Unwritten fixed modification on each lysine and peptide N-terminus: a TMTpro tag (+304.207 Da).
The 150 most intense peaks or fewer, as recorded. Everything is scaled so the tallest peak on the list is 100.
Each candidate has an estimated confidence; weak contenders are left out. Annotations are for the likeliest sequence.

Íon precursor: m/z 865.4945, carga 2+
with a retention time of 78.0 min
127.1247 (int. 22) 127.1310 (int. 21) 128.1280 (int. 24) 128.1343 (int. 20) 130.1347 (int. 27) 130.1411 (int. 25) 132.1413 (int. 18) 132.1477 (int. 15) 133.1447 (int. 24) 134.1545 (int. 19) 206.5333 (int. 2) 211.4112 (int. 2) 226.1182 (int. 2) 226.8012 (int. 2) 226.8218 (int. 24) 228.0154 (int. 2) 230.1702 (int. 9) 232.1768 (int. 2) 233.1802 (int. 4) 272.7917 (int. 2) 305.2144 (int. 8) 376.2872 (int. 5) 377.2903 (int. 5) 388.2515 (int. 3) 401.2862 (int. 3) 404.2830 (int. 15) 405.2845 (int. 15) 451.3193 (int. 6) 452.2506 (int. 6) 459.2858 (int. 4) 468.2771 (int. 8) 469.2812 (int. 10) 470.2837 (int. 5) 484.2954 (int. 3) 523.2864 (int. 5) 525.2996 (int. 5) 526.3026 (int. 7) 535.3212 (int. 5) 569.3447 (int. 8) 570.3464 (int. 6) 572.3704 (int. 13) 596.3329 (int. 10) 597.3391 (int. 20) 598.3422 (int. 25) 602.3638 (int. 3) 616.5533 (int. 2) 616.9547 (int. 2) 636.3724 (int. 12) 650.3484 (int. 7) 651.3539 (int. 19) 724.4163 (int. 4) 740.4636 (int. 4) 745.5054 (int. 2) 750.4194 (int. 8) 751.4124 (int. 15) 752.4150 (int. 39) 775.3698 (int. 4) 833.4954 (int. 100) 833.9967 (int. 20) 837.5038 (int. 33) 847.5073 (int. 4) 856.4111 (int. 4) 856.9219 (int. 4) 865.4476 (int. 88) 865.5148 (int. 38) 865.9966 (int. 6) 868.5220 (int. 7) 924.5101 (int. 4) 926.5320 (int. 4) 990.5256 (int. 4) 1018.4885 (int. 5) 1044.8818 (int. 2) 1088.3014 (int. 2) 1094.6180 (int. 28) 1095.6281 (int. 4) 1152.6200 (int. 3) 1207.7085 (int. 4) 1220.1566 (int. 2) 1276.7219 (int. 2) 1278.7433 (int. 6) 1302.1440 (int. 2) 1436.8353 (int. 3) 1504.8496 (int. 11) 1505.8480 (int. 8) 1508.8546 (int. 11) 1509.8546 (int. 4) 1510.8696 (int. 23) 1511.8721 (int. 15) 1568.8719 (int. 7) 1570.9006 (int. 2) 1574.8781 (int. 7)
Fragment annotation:
y3 +ILR: 401.2862
y6 +PLE: 740.4636
y7 +Q: 868.5220
y9 +PE: 1094.6180
y10 +I: 1207.7085
y11 +A: 1278.7433
b1 +M[Oxidation]: 452.2506
b2 +A: 523.2864
b3 +I: 636.3724
b6 +PEQ: 990.5256
b2-CH4SO: 459.2858
b3-CH4SO: 572.3704
b6-CH4SO: 926.5320
precursor-CH4SO++: 833.4954
cleaved tag: 305.2144
tag reporter: 127.1247
tag reporter: 127.1310
tag reporter: 128.1280
tag reporter: 128.1343
tag reporter: 130.1347
tag reporter: 130.1411
tag reporter: 132.1413
tag reporter: 132.1477
tag reporter: 133.1447
tag reporter: 134.1545
precursor-CH4SO++ isotope: 833.9967
y9 isotope: 1095.6281
Best candidate: M[Oxidation]AIPEQPLEILR (0.90)
Precursor error: -1.4 ppm; Intensity explained: 42%; Cleavages seen: 6 of 11; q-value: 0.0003; Neutral mass: 1728.974 Da; Order not shown by the fragments: P4-E5, P7-E9, I10-R12
Likely interfering peptide: NFVSATLDPQSLGSVSGNINDR (3+), giving y7 775.3698, b6 924.5101, y10 1018.4885, b8 1152.6200

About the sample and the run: Digestion: trypsin. Tandem mass spectra were obtained on Orbitrap Fusion Lumos.